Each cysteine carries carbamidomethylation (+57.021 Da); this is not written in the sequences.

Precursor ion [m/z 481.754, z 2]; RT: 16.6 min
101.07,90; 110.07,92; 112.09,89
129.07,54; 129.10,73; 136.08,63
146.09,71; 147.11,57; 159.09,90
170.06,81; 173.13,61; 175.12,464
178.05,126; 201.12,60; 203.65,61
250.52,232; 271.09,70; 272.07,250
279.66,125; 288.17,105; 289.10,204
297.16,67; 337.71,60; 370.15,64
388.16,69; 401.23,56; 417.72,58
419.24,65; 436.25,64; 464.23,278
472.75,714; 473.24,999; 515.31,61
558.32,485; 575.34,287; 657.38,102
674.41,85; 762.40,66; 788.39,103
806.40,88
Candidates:
  QCVPFRR (probable, 95%)
Molecular formula: C41H67N15O10S
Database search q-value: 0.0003
Protein match: Large ribosomal subunit protein uL22 (RPL17, P18621)
Residues: 56-62
Order taken from the database: P4-R6
Peaks accounted for: 175.12 = y1, 575.34 = y4, 288.17 = y4(2+), 674.41 = y5, 337.71 = y5(2+), 417.72 = y6(2+), 289.10 = b2, 388.16 = b3, 788.39 = b6, 558.32 = y4-NH3, 279.66 = y4-NH3(2+), 657.38 = y5-NH3, 271.09 = b2-H2O, 272.07 = b2-NH3, 370.15 = b3-H2O, 101.07 = a1, 472.75 = precursor-H2O(2+), 473.24 = precursor-NH3(2+), 401.23 = internal PFR, 112.09 = immonium R-NH3

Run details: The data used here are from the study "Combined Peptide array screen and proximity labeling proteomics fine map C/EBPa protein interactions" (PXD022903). This one is from Homo sapiens. Conditions of this sample: strain: NB4; material: cells; genotype: BirA* ligase only (control); extract: neutravidin pulldown of biotinylated proteins; method: BioID, label-free DDA, Q Exactive HF-X. Enzyme used for proteolysis: trypsin. Note that fragmentation was by HCD.